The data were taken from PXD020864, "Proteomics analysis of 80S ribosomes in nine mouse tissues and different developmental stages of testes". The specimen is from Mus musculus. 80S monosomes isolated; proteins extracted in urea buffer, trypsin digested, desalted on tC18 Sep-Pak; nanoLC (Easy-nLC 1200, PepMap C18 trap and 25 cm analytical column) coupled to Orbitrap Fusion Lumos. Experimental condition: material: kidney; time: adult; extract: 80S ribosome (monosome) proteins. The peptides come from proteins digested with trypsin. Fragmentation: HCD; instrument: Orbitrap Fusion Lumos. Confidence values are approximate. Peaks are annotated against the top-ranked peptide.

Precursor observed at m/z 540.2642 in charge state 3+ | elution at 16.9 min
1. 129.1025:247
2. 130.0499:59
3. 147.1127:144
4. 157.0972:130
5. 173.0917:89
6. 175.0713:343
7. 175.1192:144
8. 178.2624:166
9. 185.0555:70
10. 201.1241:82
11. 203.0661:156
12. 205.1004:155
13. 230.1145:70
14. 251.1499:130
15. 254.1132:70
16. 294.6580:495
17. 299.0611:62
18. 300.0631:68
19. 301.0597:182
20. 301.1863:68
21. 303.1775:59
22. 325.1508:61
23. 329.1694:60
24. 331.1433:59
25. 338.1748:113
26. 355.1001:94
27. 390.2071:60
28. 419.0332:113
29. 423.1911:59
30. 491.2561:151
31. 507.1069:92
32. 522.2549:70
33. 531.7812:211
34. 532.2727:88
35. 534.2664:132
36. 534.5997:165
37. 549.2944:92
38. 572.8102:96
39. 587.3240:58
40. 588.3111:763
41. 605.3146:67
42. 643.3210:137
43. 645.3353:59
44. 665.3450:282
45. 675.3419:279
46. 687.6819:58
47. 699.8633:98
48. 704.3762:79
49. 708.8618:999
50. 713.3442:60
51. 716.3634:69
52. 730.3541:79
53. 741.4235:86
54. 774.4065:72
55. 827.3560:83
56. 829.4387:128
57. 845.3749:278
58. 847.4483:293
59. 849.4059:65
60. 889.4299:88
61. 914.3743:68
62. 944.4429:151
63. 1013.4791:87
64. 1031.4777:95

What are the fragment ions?
175.1192 -> y1, 303.1775 -> y2, 390.2071 -> y3, 491.2561 -> y4, 588.3111 -> y5, 294.6580 -> y5 2+, 675.3419 -> y6, 338.1748 -> y6 2+, 774.4065 -> y7, 889.4299 -> y8, 572.8102 -> y10 2+, 665.3450 -> y12 2+, 708.8618 -> y13 2+, 203.0661 -> b2, 730.3541 -> b7, 845.3749 -> b8, 423.1911 -> b8 2+, 944.4429 -> b9, 1031.4777 -> b10, 329.1694 -> y6-H2O 2+, 699.8633 -> y13-H2O 2+, 185.0555 -> b2-H2O, 827.3560 -> b8-H2O, 175.0713 -> a2, 534.2664 -> parent-H2O 3+, 534.5997 -> parent-H2O 3+ 13C

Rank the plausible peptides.
DSSGQRVDVSPTSQR (confident)

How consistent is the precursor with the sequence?
The calculated m/z comes out at 540.2642, for an error of +0.1 ppm.

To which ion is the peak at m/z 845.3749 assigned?
m/z 845.3749, ion b8, the first 8 residues (DSSGQRVD), charge 1+.